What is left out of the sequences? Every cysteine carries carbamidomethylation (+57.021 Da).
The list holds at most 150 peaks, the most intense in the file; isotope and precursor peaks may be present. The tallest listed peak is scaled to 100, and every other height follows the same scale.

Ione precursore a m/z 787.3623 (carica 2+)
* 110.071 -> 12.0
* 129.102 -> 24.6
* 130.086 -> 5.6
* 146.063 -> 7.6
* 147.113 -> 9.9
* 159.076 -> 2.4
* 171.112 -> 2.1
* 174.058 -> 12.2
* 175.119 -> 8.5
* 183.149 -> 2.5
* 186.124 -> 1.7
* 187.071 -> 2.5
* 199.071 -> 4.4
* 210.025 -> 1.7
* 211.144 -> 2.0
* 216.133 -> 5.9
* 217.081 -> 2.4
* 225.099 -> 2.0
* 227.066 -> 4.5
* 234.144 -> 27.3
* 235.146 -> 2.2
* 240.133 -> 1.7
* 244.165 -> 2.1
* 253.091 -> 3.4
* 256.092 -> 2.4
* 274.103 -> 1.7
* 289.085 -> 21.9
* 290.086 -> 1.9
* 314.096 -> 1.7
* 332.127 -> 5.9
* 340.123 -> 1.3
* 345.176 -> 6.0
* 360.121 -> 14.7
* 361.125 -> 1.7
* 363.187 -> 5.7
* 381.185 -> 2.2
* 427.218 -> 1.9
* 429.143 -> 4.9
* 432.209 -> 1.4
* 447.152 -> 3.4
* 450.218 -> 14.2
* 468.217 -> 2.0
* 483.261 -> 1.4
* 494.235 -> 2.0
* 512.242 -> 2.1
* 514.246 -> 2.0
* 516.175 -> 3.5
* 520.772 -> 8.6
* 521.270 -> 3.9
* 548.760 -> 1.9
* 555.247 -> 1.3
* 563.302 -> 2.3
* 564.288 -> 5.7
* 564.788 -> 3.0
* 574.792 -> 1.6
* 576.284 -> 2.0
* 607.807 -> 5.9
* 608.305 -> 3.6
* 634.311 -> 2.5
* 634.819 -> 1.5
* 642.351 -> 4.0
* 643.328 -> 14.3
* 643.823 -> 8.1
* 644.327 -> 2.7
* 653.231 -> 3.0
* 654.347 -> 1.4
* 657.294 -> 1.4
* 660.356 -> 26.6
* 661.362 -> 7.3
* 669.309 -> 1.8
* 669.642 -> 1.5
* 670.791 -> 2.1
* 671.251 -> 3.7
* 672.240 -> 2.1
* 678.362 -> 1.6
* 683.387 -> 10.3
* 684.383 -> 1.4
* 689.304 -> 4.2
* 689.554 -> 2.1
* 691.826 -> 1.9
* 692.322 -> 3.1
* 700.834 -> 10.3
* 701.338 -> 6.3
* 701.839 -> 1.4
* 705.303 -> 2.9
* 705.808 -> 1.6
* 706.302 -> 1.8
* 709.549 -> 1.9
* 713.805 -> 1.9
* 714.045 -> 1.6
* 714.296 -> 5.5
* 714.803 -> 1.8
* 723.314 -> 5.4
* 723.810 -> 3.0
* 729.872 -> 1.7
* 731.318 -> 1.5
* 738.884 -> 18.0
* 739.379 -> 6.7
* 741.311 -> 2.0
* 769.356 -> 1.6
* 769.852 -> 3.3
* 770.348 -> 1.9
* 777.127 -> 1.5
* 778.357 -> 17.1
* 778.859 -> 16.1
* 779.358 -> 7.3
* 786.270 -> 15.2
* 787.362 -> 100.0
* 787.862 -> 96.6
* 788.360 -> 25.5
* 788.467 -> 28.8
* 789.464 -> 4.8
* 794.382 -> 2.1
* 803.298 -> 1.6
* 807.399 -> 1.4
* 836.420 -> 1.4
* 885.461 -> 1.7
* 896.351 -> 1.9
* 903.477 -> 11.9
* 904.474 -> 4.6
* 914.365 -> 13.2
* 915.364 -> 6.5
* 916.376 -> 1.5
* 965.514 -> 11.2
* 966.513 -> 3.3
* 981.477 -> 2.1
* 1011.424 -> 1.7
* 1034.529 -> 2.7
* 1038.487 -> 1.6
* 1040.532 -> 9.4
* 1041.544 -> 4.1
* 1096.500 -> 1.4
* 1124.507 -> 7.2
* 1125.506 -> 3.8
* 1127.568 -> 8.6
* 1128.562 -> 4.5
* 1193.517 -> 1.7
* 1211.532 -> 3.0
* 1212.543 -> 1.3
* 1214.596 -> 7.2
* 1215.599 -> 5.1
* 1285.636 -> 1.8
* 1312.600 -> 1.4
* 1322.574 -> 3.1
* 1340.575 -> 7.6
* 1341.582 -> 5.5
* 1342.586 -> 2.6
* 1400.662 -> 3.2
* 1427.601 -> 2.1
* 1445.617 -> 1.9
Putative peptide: (ac)-MDASSHDKPLSESK, probability 99%
PTMs: acetylation on the N-terminus
Monoisotopic mass: 1572.7090 Da
Precursor mass error: +0.7 ppm
Bond coverage: 12 of 13
From protein: Cell division cycle-associated protein 2 (Cdca2, Q14B71)
Protein's organism: Mus musculus
Precursor neutral mass: 1572.710 Da
Residues the ladder does not order: D7-K8
Assignments:
immonium H 110.071
y1-H2O 129.102
y1-NH3 130.086
a1 146.063
y1 147.113
int(AS) 159.076
b1 174.058
int(PL-CO) 183.149
int(DA) 187.071
int(SE-H2O) 199.071
int(PL) 211.144
y2-H2O 216.133
int(SE) 217.081
int(SH) 225.099
y2 234.144
y2 13C 235.146
int(HD) 253.091
int(DAS-H2O) 256.092
int(DAS) 274.103
b2 289.085
b2 13C 290.086
a3 332.127
int(SHD) 340.123
y3-H2O 345.176
b3 360.121
b3 13C 361.125
y3 363.187
int(HDK) 381.185
int(PLSE) 427.218
b4-H2O 429.143
y4-H2O 432.209
b4 447.152
y4 450.218
int(SHDK) 468.217
int(PLSES) 514.246
b5-H2O 516.175
y9^2+ 520.772
y9^2+ 13C 521.270
y5 563.302
y10^2+ 564.288
y10^2+ 13C 564.788
y11^2+ 607.807
y11^2+ 13C 608.305
y12-H2O^2+ 634.311
y12-H2O^2+ 13C 634.819
y6-H2O 642.351
b6-H2O 653.231
y6 660.356
y6 13C 661.362
b12^2+ 670.791
y13-H2O^2+ 691.826
y13-NH3^2+ 692.322
y13^2+ 700.834
y13^2+ 13C 701.338
y13^2+ 13C2 701.839
b13-H2O^2+ 705.303
b13-H2O^2+ 13C 705.808
b13-H2O^2+ 13C2 706.302
precursor-H2O^2+ 778.357
precursor-H2O^2+ 13C 778.859
precursor-H2O^2+ 13C2 779.358
precursor^2+ 787.362
precursor^2+ 13C 787.862
precursor^2+ 13C2 788.360
y8-H2O 885.461
b8-H2O 896.351
y8 903.477
y8 13C 904.474
b8 914.365
b8 13C 915.364
b8 13C2 916.376
b9 1011.424
y9 1040.532
y9 13C 1041.544
a10 1096.500
b10 1124.507
b10 13C 1125.506
y10 1127.568
y10 13C 1128.562
b11-H2O 1193.517
b11 1211.532
b11 13C 1212.543
y11 1214.596
y11 13C 1215.599
y12 1285.636
b12-H2O 1322.574
b12 1340.575
b12 13C 1341.582
b12 13C2 1342.586
y13 1400.662
b13 1427.601

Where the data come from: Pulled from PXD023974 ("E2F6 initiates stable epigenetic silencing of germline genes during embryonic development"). Sample species: Mus musculus. The sample: strain: E14TG2a embryonic stem cells; material: nuclear extract; genotype: control (no tagged E2F6); treatment: anti-HA immunoprecipitation. The measurements were made on Q Exactive Plus.